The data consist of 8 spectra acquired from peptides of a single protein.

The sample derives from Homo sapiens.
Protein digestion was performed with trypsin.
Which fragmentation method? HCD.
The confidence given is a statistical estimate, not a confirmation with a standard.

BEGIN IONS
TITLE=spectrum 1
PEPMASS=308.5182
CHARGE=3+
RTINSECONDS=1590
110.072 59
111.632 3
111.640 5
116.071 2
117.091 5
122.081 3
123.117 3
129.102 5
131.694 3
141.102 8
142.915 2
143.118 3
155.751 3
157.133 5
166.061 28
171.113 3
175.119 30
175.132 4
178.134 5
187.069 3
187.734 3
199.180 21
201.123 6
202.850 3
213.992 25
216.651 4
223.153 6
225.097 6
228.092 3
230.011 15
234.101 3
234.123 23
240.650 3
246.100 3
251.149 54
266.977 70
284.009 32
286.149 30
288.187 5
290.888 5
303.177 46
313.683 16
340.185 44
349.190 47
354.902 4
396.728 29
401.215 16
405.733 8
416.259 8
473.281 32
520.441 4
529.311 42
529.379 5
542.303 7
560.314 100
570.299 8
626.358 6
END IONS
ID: LIHSGIQR 0.99
Explained peaks: {"H immonium": 110.072, "internal GI-CO": 143.118, "internal GI": 171.113, "y1": 175.119, "a2": 199.180, "internal IH-CO": 223.153, "internal HS": 225.097, "internal IH": 251.149, "y2-NH3": 286.149, "y2": 303.177, "y6-H2O++": 340.185, "y6++": 349.190, "y7-H2O++": 396.728, "y7++": 405.733, "y3": 416.259, "y4": 473.281, "y5-H2O": 542.303, "y5": 560.314}

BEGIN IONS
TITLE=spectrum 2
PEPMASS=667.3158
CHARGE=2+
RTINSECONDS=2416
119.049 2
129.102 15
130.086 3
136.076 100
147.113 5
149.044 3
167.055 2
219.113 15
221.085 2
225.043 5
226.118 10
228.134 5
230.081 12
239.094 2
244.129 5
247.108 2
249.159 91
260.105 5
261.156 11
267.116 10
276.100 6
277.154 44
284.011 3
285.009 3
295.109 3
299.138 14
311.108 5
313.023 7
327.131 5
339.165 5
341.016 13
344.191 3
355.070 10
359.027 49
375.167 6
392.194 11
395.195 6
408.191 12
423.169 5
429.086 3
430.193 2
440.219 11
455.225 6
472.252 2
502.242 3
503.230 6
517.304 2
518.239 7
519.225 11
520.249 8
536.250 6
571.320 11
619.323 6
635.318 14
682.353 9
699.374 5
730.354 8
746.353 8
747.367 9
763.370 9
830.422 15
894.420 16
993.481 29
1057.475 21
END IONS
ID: IYYMQVQM[Oxidation]NK 0.95
Explained peaks: {"y1-H2O": 129.102, "y1-NH3": 130.086, "Y immonium": 136.076, "y1": 147.113, "internal QV": 228.134, "y2-NH3": 244.129, "a2": 249.159, "internal MQ": 260.105, "y2": 261.156, "internal YM-CO": 267.116, "internal QM[Oxidation]": 276.100, "b2": 277.154, "internal YM": 295.109, "internal YY-CO": 299.138, "internal YY": 327.131, "y3-CH4SO": 344.191, "internal VQM[Oxidation]": 375.167, "y3": 408.191, "internal YMQ": 423.169, "b3": 440.219, "y4-CH4SO": 472.252, "internal QVQM[Oxidation]": 503.230, "y4-H2O": 518.239, "y4-NH3": 519.225, "y4": 536.250, "y5-CH4SO": 571.320, "y5": 635.318, "y6-CH4SO": 699.374, "y6-NH3": 746.353, "y6": 763.370, "y7-CH4SO": 830.422, "y7": 894.420, "y8-CH4SO": 993.481, "y8": 1057.475}

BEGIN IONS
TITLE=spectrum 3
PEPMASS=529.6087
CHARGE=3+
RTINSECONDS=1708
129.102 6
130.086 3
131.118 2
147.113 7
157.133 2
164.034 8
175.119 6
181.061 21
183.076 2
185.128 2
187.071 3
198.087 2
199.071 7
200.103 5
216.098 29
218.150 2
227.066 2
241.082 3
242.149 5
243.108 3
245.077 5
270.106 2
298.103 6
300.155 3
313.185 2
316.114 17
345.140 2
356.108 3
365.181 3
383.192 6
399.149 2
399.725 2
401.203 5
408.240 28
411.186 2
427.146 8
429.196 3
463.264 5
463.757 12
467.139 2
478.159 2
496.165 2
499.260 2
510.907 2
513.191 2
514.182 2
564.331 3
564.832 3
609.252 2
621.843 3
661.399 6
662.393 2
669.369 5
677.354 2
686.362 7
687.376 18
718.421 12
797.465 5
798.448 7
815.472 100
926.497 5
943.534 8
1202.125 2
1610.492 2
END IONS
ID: SQEDALQPGSTRVAK 0.99
Explained peaks: {"y1-H2O": 129.102, "y1-NH3": 130.086, "y1": 147.113, "internal AL-CO": 157.133, "internal AL": 185.128, "internal DA": 187.071, "b2-H2O": 198.087, "b2-NH3": 199.071, "b2": 216.098, "y2": 218.150, "internal ED-H2O": 227.066, "internal LQ": 242.149, "internal ED": 245.077, "internal EDA-H2O": 298.103, "internal DAL": 300.155, "internal ALQ": 313.185, "internal EDA": 316.114, "b3": 345.140, "y8-NH3++": 399.725, "y8++": 408.240, "internal EDAL": 429.196, "y9-H2O++": 463.264, "y9-NH3++": 463.757, "internal PGSTR": 499.260, "b5-H2O": 513.191, "b5-NH3": 514.182, "y11++": 564.331, "y11++ iso1": 564.832, "y12++": 621.843, "y6": 661.399, "y13-H2O++": 677.354, "y13++": 686.362, "y7": 718.421, "y8-H2O": 797.465, "y8-NH3": 798.448, "y8": 815.472, "y9-NH3": 926.497, "y9": 943.534}

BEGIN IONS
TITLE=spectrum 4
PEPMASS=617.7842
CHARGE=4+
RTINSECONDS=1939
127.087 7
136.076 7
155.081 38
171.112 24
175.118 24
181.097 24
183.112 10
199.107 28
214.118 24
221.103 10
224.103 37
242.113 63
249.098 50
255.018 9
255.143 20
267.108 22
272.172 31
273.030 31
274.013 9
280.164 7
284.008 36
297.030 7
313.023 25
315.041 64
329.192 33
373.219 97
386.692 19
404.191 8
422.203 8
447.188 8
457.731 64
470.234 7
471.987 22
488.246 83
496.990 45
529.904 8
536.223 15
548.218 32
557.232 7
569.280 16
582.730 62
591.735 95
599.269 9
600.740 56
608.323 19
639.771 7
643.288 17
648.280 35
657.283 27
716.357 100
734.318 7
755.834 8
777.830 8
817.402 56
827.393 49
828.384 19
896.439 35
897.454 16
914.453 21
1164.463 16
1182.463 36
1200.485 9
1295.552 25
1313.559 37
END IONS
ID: EHEERTESDSLPGSPTVEDTPR 0.99
Explained peaks: {"internal PG-CO": 127.087, "internal PG": 155.081, "internal PT-CO": 171.112, "y1": 175.118, "internal PT-H2O": 181.097, "internal PT": 199.107, "internal PGS-H2O": 224.103, "internal PGS": 242.113, "b2-H2O": 249.098, "y2-NH3": 255.143, "b2": 267.108, "y2": 272.172, "y3": 373.219, "b7-H2O++": 447.188, "y8++": 457.731, "y4-H2O": 470.234, "y4": 488.246, "b9-H2O++": 548.218, "y11-H2O++": 569.280, "b10-H2O++": 591.735, "y5-H2O": 599.269, "b10++": 600.740, "internal PTVEDT": 643.288, "b11-H2O++": 648.280, "b11++": 657.283, "y6": 716.357, "b13++": 734.318, "b14++": 777.830, "y7": 817.402, "y8-H2O": 896.439, "y8": 914.453, "b10-H2O": 1182.463, "b10": 1200.485, "b11-H2O": 1295.552, "b11": 1313.559}

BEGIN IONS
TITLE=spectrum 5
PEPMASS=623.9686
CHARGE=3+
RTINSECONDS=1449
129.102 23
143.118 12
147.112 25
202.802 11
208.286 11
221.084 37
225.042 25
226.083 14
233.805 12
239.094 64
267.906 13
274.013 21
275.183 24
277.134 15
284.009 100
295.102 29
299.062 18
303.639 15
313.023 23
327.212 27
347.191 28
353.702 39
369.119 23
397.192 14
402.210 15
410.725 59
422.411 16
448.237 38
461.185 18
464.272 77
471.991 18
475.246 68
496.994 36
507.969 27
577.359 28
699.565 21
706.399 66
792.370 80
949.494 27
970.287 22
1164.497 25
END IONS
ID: [Acetyl]-RKHLENEESQETAEK 0.99
Explained peaks: {"y1-H2O": 129.102, "y1": 147.112, "b2": 327.212, "y3": 347.191, "b5++": 353.702, "b6-NH3++": 402.210, "b6++": 410.725, "y4": 448.237, "b3": 464.272, "b7++": 475.246, "b4": 577.359, "b5": 706.399, "y7": 792.370, "b7": 949.494, "y10": 1164.497}

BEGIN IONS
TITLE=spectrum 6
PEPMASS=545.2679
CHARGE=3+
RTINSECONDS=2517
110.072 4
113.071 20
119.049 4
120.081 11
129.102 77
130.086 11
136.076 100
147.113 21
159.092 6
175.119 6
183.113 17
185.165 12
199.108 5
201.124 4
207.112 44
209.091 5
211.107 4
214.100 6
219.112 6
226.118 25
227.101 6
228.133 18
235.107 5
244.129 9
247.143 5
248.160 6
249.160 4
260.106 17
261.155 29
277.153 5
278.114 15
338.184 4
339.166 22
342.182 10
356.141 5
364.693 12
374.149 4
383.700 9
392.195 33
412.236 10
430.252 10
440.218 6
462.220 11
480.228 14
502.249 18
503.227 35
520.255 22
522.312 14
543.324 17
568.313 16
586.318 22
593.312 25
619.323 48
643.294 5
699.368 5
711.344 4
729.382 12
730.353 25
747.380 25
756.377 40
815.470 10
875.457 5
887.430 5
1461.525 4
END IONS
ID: GMKIYYMQVQMNK 0.99
Explained peaks: {"y1-H2O": 129.102, "y1-NH3": 130.086, "Y immonium": 136.076, "y1": 147.113, "b4-NH3++": 207.112, "internal QV": 228.133, "y2-NH3": 244.129, "internal IY-CO": 249.160, "internal MQ": 260.106, "y2": 261.155, "internal IY": 277.153, "internal QMN": 374.149, "y3": 392.195, "b4-H2O": 412.236, "b4": 430.252, "internal IYY": 440.218, "y4-NH3": 503.227, "y4": 520.255, "internal KIYY": 568.313, "b5": 593.312, "y5": 619.323, "y6-NH3": 730.353, "y6": 747.380, "b6": 756.377, "b7": 887.430}

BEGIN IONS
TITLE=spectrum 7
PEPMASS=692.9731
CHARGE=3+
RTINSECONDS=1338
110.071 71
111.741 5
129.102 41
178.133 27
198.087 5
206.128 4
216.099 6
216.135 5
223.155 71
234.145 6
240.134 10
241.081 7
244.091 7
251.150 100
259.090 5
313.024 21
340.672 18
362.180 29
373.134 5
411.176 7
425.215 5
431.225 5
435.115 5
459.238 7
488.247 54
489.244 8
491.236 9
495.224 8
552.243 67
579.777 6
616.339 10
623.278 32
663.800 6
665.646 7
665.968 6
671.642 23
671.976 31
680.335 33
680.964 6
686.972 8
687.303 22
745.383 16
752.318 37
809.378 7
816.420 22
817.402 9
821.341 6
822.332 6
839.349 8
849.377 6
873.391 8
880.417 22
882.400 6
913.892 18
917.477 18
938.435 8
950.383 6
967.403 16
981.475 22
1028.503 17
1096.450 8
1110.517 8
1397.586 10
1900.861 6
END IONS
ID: HLENEESQETAEKGGGM[Oxidation]SK 0.99
Explained peaks: {"H immonium": 110.071, "y1-H2O": 129.102, "internal SQ-H2O": 198.087, "internal SQ": 216.099, "y2-H2O": 216.135, "a2": 223.155, "y2": 234.145, "internal EE-H2O": 241.081, "internal EN": 244.091, "b2": 251.150, "internal EE": 259.090, "y7++": 340.672, "b3-H2O": 362.180, "internal ENE": 373.134, "b7-H2O++": 411.176, "y5-CH4SO": 431.225, "y10-CH4SO++": 459.238, "y6-CH4SO": 488.247, "y10++": 491.236, "y5": 495.224, "y6": 552.243, "y7-CH4SO": 616.339, "b5": 623.278, "prec-CH4SO+++": 671.642, "prec-CH4SO+++ iso1": 671.976, "y7": 680.335, "prec-H2O+++": 686.972, "prec-NH3+++": 687.303, "y8-CH4SO": 745.383, "b6": 752.318, "y8": 809.378, "y9-CH4SO": 816.420, "b7-H2O": 821.341, "b7-NH3": 822.332, "b7": 839.349, "y9": 880.417, "y17++": 913.892, "b8-NH3": 950.383, "b8": 967.403, "y10": 981.475, "b9": 1096.450, "y11": 1110.517, "b12": 1397.586}

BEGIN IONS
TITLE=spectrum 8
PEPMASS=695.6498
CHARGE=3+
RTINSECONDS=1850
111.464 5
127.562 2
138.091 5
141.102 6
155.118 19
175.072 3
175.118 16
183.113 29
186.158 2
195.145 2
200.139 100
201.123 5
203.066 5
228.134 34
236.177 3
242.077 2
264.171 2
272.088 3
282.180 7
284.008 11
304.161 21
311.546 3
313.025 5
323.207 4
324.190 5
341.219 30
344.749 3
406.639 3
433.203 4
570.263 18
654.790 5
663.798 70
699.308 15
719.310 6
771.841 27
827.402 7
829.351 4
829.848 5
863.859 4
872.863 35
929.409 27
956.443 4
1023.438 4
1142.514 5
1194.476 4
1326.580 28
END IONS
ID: NLLSDSEPSGEEKEHEER 0.99
Explained peaks: {"internal SD-CO": 175.072, "y1": 175.118, "internal LS-H2O": 183.113, "a2": 200.139, "internal LS": 201.123, "internal SD": 203.066, "b2": 228.134, "y2": 304.161, "b3-H2O": 323.207, "b3-NH3": 324.190, "b3": 341.219, "y3": 433.203, "y4": 570.263, "y11-H2O++": 654.790, "y11++": 663.798, "y5": 699.308, "y12-H2O++": 719.310, "y13++": 771.841, "y6": 827.402, "y14++": 829.351, "y14++ iso1": 829.848, "y15-H2O++": 863.859, "y15++": 872.863, "y16++": 929.409, "y7": 956.443, "y9": 1142.514, "y11": 1326.580}

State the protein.
Protein FAM170A (FAM170A, A1A519).

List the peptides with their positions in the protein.
RKHLENEESQETAEK (7-21), HLENEESQETAEKGGGMSK (9-27), SQEDALQPGSTRVAK (28-42), LIHSGIQR (67-74), GMKIYYMQVQMNK (125-137), IYYMQVQMNK (128-137), NLLSDSEPSGEEKEHEER (180-197), EHEERTESDSLPGSPTVEDTPR (193-214).

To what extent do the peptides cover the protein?
Of the 330 residues in the protein, the peptides cover 92, or 28%.